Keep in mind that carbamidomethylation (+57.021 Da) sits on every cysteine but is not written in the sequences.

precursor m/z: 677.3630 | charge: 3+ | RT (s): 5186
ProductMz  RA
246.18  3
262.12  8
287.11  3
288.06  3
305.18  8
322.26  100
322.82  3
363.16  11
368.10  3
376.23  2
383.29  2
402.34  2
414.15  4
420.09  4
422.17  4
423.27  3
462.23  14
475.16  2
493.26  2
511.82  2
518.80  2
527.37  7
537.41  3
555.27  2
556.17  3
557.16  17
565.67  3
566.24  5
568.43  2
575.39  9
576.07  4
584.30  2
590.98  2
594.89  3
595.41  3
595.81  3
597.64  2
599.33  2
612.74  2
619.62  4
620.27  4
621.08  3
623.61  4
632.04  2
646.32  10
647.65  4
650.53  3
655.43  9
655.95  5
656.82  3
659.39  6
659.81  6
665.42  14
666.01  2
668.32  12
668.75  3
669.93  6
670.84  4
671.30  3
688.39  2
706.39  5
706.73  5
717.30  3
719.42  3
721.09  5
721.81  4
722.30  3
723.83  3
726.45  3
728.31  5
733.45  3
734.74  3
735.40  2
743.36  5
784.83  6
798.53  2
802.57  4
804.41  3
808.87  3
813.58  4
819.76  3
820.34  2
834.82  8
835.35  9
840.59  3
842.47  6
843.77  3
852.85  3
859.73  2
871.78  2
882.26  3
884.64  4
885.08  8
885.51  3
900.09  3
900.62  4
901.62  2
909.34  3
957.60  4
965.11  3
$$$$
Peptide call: GVSGIIGAASSGPTASAAIVTSR
Confidence: 0.99
Molecular formula: C85H148N26O31 | Monoisotopic mass: 2029.0804 Da | Explained intensity: 17% | Bond coverage: 12 of 22 | Protein: G-protein coupled receptors family 3 profile domain-containing protein (AB1Y20_019738, A0AB34JVB2) | Measured neutral mass: 2029.067 Da | Order not fixed by the main ion series: G1-I5, S10-A15, S22-R23
Peak annotations: 262.12 (y2); 363.16 (y3); 462.23 (y4); 575.39 (y5); 646.32 (y6); 717.30 (y7); 804.41 (y8); 414.15 (b5); 527.37 (b6); 584.30 (b7); 655.43 (b8); 726.45 (b9); 834.82 (b20 2+)

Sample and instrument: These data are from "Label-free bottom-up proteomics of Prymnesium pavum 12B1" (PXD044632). Sample from Prymnesium parvum. Sample details: strain: 12B1; material: lyophilized cell pellet; extract: tryptic peptides (urea/SDS lysate). The protein sample was treated with trypsin for digestion. The measurements used Orbitrap Fusion as the mass spectrometer and CID for fragmentation. Fragments were measured at unit resolution, so match them within 0.5 m/z.